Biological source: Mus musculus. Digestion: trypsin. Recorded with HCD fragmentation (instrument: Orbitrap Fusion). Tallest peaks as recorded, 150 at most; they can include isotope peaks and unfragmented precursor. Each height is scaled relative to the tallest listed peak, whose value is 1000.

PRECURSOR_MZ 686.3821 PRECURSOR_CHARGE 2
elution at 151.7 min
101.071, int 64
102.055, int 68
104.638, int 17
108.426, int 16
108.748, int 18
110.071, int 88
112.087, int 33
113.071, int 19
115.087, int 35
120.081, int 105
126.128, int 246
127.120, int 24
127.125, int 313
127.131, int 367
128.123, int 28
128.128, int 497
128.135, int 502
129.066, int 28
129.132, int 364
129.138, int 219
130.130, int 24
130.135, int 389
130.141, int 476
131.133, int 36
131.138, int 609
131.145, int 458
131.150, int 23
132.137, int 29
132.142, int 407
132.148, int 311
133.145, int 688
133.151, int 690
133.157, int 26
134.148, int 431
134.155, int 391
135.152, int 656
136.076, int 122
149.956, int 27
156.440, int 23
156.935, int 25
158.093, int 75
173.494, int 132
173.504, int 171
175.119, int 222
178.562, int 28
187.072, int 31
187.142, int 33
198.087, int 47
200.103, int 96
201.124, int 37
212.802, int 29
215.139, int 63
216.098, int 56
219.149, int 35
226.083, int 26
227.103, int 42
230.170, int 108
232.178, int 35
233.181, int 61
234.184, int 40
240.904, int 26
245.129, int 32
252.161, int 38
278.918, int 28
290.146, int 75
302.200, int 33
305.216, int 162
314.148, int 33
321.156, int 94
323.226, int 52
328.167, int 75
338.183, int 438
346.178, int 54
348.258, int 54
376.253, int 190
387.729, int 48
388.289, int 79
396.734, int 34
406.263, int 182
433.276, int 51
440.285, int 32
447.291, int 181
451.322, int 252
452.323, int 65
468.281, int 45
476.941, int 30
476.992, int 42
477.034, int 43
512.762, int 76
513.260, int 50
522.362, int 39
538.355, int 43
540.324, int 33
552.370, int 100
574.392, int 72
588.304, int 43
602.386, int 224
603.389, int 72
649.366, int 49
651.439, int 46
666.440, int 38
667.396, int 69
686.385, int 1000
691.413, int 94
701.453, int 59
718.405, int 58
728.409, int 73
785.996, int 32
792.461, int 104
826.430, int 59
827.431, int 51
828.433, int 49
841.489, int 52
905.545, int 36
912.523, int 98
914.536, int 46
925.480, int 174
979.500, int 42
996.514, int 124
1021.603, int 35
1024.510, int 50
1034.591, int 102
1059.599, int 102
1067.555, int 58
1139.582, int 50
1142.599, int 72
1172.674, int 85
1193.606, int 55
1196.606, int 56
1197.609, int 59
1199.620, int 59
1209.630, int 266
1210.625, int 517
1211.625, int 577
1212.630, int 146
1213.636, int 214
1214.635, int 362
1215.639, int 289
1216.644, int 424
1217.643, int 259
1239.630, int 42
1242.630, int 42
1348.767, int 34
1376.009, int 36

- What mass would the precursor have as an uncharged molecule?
  The m/z less the proton mass (1.00728), all multiplied by 2, is 1370.750 Da.

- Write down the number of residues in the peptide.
  A total of 9 residues.

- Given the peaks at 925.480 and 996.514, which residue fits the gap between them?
  The residue matching the gap of 71.034 is alanine (A), residue mass 71.037.

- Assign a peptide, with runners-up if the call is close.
  [+304.2071]-AAPFTLEYR
How sure: 99%

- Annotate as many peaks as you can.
  102.055 [imm. E]; 112.087 [imm. R-NH3]; 120.081 [imm. F]; 126.128 [reporter ion]; 127.120 [reporter ion]; 127.125 [reporter ion]; 127.131 [reporter ion]; 128.123 [reporter ion]; 128.128 [reporter ion]; 128.135 [reporter ion]; 129.132 [reporter ion]; 129.138 [reporter ion]; 130.130 [reporter ion]; 130.135 [reporter ion]; 130.141 [reporter ion]; 131.133 [reporter ion]; 131.138 [reporter ion]; 131.145 [reporter ion]; 131.150 [reporter ion]; 132.137 [reporter ion]; 132.142 [reporter ion]; 132.148 [reporter ion]; 133.145 [reporter ion]; 133.151 [reporter ion]; 133.157 [reporter ion]; 134.148 [reporter ion]; 134.155 [reporter ion]; 135.152 [reporter ion]; 136.076 [imm. Y]; 158.093 [y1-NH3]; 175.119 [y1]; 305.216 [intact tag]; 321.156 [y2-NH3]; 328.167 [internal-PFT-H2O]; 338.183 [y2]; 346.178 [internal-PFT]; 348.258 [a1]; 376.253 [b1]; 447.291 [b2]; 588.304 [internal-PFTLE]; 686.385 [precursor++]; 691.413 [b4]; 792.461 [b5]; 905.545 [b6]; 925.480 [y7]; 979.500 [y8-NH3]; 996.514 [y8]; 1034.591 [b7]

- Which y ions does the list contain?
  y1, y2, y7 and y8.

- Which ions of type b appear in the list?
  b1, b2, b4, b5, b6 and b7.

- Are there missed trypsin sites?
  It has none.

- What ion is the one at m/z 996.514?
  Ion y8 is the peak at m/z 996.514: the last 8 residues (APFTLEYR), charge 1+.